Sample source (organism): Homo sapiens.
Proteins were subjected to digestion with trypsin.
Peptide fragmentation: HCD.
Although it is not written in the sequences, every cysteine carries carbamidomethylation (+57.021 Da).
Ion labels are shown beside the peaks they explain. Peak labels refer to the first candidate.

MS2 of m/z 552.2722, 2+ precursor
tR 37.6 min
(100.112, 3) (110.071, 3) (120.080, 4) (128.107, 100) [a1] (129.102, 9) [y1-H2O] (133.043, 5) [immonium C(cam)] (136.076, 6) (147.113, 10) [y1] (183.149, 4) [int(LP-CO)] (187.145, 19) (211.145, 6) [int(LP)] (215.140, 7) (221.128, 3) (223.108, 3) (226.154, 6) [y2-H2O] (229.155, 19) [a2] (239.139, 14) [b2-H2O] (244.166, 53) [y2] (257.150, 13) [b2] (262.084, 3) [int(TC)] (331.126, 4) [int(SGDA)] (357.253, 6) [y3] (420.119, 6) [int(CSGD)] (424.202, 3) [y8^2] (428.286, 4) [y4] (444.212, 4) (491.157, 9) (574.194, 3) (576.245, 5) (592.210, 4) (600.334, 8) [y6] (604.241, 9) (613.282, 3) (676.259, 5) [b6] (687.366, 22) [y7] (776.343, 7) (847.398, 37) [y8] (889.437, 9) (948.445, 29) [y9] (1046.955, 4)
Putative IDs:
1) (ac)-ITCSGDALPK: confident, 99%
Elemental formula: C46H78N12O17S | Precursor mass error: -2.7 ppm | Matched intensity: 78% | Bond coverage: 8 of 9 | Precursor neutral mass: 1102.530 Da